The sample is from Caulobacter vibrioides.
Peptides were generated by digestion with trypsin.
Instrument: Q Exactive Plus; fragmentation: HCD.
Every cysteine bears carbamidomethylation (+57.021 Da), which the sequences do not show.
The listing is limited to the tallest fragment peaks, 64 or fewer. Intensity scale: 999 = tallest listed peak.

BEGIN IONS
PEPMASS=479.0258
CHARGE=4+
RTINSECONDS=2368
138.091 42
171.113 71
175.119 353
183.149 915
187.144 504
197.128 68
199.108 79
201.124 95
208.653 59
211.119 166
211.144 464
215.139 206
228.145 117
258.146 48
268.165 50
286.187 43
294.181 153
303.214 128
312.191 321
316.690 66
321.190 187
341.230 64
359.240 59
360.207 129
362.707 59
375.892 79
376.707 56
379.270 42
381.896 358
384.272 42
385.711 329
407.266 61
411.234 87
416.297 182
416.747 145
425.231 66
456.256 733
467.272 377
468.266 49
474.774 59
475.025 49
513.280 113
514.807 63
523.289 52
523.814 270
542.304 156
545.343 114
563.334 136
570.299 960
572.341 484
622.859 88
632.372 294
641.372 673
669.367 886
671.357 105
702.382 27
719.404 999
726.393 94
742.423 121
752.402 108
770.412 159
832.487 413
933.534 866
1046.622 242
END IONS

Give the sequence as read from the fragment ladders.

From precursor m/z 479.0258 and charge 4+, the neutral mass comes to 1912.074 Da.

The y-ion series, read from the C-terminus, with a start of 19.018 (water plus a proton):
y1 175.119: +156.101 = R
y2 303.214: +128.095 = K
y3 416.297: +113.083 = L/I
y4 545.343: +129.046 = E
y5 632.372: +87.029 = S
y6 719.404: +87.032 = S
y7 832.487: +113.083 = L/I
y8 933.534: +101.047 = T
y9 1046.622: +113.088 = L/I
Step from the last y ion to MH+: 866.46 = a gap, not read here

Starting from a proton (1.007), the b series reads from the N-terminus:
b2 228.145: +227.138 = a mass that would fit A + R, or L/I + N, or Q + V
b3 341.230: +113.085 = L/I
b4 456.256: +115.026 = perhaps D
b5 513.280: +57.024 = G
b6 570.299: +57.019 = G
b7 669.367: +99.068 = V
b8 770.412: +101.045 = T

Joining the ladders at b 770.412 and y 1046.622: 97.05 = P

From these steps alone: [227.138]L[115.026]GGVTPLTLSSELKR. Any L could be I.

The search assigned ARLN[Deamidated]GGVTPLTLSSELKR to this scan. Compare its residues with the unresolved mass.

The gap of 227.138 is AR, calculated 227.138.
The gap of 115.026 is N[Deamidated], calculated 115.027.
Peptide mass: 1912.074 Da (calculated).

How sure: confident
Marked peaks: {"internal TP-CO": 171.113, "y1": 175.119, "internal PL-CO": 183.149, "internal LT-CO": 187.144, "internal LT-H2O": 197.128, "internal TP": 199.108, "internal VT": 201.124, "y3²⁺": 208.653, "b2-NH3": 211.119, "internal PL": 211.144, "internal LT": 215.139, "b2": 228.145, "internal GVT": 258.146, "y2-NH3": 286.187, "internal TPL-H2O": 294.181, "y2": 303.214, "internal TPL": 312.191, "y5²⁺": 316.690, "b3": 341.230, "y6²⁺": 360.207, "b8-H2O²⁺": 376.707, "y10³⁺": 381.896, "b8²⁺": 385.711, "y3": 416.297, "y7²⁺": 416.747, "b9-H2O²⁺": 425.231, "b4": 456.256, "y8²⁺": 467.272, "parent-NH3⁴⁺": 474.774, "parent-NH3⁴⁺ isotope": 475.025, "b5": 513.280, "y9-H2O²⁺": 514.807, "y9²⁺": 523.814, "a6": 542.304, "y4": 545.343, "y10-H2O²⁺": 563.334, "b6": 570.299, "y10²⁺": 572.341, "y11²⁺": 622.859, "y5": 632.372, "a7": 641.372, "b7": 669.367, "y6-NH3": 702.382, "y6": 719.404, "a8": 742.423, "b8-H2O": 752.402, "b8": 770.412, "y7": 832.487, "y8": 933.534, "y9": 1046.622}